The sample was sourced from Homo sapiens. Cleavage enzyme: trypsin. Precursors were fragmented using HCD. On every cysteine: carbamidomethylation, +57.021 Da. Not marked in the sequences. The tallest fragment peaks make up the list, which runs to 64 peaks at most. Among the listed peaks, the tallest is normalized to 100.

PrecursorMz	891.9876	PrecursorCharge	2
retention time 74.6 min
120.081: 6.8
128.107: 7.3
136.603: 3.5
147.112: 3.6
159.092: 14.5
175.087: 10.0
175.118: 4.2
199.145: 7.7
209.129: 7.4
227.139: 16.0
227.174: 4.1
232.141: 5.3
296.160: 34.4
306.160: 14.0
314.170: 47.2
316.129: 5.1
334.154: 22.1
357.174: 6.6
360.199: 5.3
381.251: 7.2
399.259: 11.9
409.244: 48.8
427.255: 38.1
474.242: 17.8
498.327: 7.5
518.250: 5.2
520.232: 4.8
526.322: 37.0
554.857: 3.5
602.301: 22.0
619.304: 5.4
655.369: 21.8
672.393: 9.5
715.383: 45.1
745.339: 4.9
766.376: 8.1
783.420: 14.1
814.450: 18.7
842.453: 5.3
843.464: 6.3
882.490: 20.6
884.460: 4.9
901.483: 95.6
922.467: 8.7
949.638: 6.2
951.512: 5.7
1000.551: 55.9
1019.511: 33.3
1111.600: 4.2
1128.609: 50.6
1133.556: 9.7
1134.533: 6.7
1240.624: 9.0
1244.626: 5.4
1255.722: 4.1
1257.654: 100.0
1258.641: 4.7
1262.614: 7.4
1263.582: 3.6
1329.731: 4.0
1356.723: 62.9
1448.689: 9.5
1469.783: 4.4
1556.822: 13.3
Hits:
#1 (ac)-LASIVEQVSVLQNQGR: high
Calculated monoisotopic mass: 1781.9636 Da
Matched intensity: 77%
Protein: Delta-1-pyrroline-5-carboxylate synthase (ALDH18A1, P54886)
Position in protein: 95-110
Neutral mass: 1781.961 Da
Order taken from the database: L1-A2
Peak assignments:
y1+ 175.118
y2+ 232.141
y3+ 360.199
y4+ 474.242
y5+ 602.301
y6+ 715.383
y7+ 814.450
y8+ 901.483
y9+ 1000.551
y10+ 1128.609
y11+ 1257.654
y12+ 1356.723
y14+ 1556.822
b2+ 227.139
b3+ 314.170
b4+ 427.255
b5+ 526.322
b6+ 655.369
b7+ 783.420
b8+ 882.490
y8-NH3+ 884.460
y11-NH3+ 1240.624
b2-H2O+ 209.129
b3-H2O+ 296.160
b4-H2O+ 409.244
b9-H2O+ 951.512
a1+ 128.107
a2+ 199.145
a4+ 399.259
a5+ 498.327
int(VEQ) 357.174